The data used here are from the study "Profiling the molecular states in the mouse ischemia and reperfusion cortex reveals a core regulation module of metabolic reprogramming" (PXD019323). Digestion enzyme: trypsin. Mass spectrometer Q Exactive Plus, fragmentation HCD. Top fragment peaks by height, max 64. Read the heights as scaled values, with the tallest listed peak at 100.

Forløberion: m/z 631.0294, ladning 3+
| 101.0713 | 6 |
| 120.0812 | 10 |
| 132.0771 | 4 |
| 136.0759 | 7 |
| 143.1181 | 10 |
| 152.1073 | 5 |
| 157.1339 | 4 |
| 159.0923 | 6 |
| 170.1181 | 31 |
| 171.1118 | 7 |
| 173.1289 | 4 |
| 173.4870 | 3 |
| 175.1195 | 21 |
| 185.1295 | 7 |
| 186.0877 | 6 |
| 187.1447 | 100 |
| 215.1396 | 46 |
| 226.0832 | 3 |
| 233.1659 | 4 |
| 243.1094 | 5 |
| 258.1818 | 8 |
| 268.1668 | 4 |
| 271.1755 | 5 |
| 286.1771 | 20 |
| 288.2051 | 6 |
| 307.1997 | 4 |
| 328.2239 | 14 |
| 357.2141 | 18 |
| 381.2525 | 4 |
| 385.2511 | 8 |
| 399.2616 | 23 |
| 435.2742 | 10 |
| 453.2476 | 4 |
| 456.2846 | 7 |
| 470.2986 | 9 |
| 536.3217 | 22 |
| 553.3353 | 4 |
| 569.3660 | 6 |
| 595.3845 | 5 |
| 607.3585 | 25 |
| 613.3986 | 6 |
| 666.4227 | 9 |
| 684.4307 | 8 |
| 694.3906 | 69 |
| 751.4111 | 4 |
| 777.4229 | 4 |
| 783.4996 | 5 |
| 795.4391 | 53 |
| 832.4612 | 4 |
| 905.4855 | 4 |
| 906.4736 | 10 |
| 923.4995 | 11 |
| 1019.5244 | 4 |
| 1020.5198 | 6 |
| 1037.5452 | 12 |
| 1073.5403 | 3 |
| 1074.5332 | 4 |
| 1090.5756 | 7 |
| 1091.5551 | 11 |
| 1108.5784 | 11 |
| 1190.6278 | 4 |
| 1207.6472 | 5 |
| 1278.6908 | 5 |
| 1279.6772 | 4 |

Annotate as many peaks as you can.
175.1195 = y1, 288.2051 = y2, 435.2742 = y3, 536.3217 = y4, 607.3585 = y5, 694.3906 = y6, 795.4391 = y7, 923.4995 = y8, 1037.5452 = y9, 1108.5784 = y10, 1207.6472 = y11, 1278.6908 = y12, 215.1396 = b2, 328.2239 = b3, 399.2616 = b4, 613.3986 = b5, 307.1997 = b5^2+, 684.4307 = b6, 783.4996 = b7, 271.1755 = y2-NH3, 777.4229 = y7-H2O, 905.4855 = y8-H2O, 906.4736 = y8-NH3, 453.2476 = y8-H2O^2+, 1019.5244 = y9-H2O, 1020.5198 = y9-NH3, 1090.5756 = y10-H2O, 1091.5551 = y10-NH3, 1190.6278 = y11-NH3, 381.2525 = b4-H2O, 595.3845 = b5-H2O, 666.4227 = b6-H2O, 187.1447 = a2, 143.1181 = internal-AV-CO, 157.1339 = internal-LA-CO, 171.1118 = internal-AV, 185.1295 = internal-LA, 186.0877 = internal-AN, 243.1094 = internal-NQ, 258.1818 = internal-AK[hydroxyisobutyryl]-CO, 286.1771 = internal-AK[hydroxyisobutyryl], 357.2141 = internal-AK[hydroxyisobutyryl]A, 456.2846 = internal-AK[hydroxyisobutyryl]AV, 470.2986 = internal-LAK[hydroxyisobutyryl]A, 101.0713 = Q immonium, 120.0812 = F immonium

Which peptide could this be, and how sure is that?
TLLAK[hydroxyisobutyryl]AVANQTSATFLR
Confidence in the match: fairly high, 90%

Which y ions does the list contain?
y1, y2, y3, y4, y5, y6, y7, y8, y9, y10, y11 and y12.

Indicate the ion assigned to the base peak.
The identity of the m/z 187.1447 peak is a2: the first 2 residues (TL), charge 1+, minus CO.

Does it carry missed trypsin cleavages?
There are none.

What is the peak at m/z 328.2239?
The peak at m/z 328.2239 is assigned to b3, which represents the first 3 residues (TLL), charge 1+.